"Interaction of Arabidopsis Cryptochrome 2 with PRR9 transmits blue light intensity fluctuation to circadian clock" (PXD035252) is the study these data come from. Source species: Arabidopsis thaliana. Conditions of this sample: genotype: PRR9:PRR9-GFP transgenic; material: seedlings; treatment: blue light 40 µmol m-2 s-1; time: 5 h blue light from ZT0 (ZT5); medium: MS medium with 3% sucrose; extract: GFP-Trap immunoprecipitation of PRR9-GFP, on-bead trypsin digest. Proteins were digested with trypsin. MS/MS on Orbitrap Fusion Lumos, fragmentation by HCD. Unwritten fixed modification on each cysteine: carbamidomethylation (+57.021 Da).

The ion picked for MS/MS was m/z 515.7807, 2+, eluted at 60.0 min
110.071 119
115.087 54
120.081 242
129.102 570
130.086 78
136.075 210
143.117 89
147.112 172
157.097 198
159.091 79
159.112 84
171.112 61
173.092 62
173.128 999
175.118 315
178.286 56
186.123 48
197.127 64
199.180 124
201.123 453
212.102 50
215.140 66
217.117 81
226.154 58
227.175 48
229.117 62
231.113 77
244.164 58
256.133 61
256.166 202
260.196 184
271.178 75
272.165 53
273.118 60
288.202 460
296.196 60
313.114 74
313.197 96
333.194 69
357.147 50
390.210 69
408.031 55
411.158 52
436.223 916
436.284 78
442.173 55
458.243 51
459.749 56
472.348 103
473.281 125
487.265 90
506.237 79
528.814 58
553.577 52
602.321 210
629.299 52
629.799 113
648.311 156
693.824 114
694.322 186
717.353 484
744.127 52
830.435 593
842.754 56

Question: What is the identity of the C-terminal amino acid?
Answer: It is arginine (R).

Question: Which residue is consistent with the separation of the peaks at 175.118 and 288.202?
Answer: Here the gap is 113.084, a match for leucine or isoleucine (L/I) with its residue mass of 113.084.

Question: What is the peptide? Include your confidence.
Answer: SLLDEQGLR
Estimated confidence: 0.98

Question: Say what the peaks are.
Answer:
m/z 175.118: y1
m/z 288.202: y2
m/z 473.281: y4
m/z 602.321: y5
m/z 717.353: y6
m/z 830.435: y7
m/z 201.123: b2
m/z 271.178: y2-NH3
m/z 296.196: b3-H2O
m/z 173.128: a2

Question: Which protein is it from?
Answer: Protein CASP (CASP, Q9LS42), residues 43 to 51 (other genes whose proteins hold it: 1).

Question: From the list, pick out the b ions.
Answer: b2.

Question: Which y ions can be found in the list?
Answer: y1, y2, y4, y5, y6 and y7.

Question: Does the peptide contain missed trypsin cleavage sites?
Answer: Missed cleavages: none.